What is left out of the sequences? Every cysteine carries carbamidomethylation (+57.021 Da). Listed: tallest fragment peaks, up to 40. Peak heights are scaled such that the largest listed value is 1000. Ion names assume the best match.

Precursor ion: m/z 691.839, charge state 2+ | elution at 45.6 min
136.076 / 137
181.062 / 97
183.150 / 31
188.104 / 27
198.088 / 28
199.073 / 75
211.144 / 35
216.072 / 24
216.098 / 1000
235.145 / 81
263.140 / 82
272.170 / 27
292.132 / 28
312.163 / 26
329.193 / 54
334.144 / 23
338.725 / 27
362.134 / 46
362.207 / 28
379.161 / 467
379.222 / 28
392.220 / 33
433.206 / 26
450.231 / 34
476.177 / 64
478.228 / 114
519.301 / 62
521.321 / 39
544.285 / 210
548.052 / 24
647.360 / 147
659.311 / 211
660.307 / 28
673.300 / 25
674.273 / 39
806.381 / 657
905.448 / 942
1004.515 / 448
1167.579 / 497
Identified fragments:
ion	m/z
y(2) +PR	272.170
y(3) +G	329.193
y(5) +SQ	544.285
y(6) +D	659.311
y(7) +F	806.381
y(8) +V	905.448
y(9) +V	1004.515
y(10) +Y	1167.579
b(2) +SQ	216.098
b(3) +Y	379.161
b(4) +V	478.228
y(3)-NH3	312.163
b(2)-H2O	198.088
b(2)-NH3	199.073
b(3)-NH3	362.134
a(2)	188.104
internal-YV-CO	235.145
internal-YV	263.140
internal-YVV	362.207
Imm-Y	136.076
Proposed peptide: SQYVVFDSQGPR
How sure: 99%
Next best: none found
PTMs: none
Monoisotopic mass: 1381.6626 Da
Bonds covered: 8 of 11
Taxon: Aspergillus oryzae
Stretches of unproven order: S1-Q2, S8-Q9, P11-R12

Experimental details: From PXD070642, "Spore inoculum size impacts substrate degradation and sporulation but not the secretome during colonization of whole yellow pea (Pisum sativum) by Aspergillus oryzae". The study covers Lathyrus oleraceus and Aspergillus oryzae RIB40. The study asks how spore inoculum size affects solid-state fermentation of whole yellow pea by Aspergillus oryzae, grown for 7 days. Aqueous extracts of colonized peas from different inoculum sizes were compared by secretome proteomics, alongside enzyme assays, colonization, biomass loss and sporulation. Experimental condition: material: aqueous extract of colonized pea; time: 7 days; medium: whole yellow pea (solid-state fermentation). Cleavage enzyme: trypsin. Instrument of acquisition: Orbitrap Exploris 480.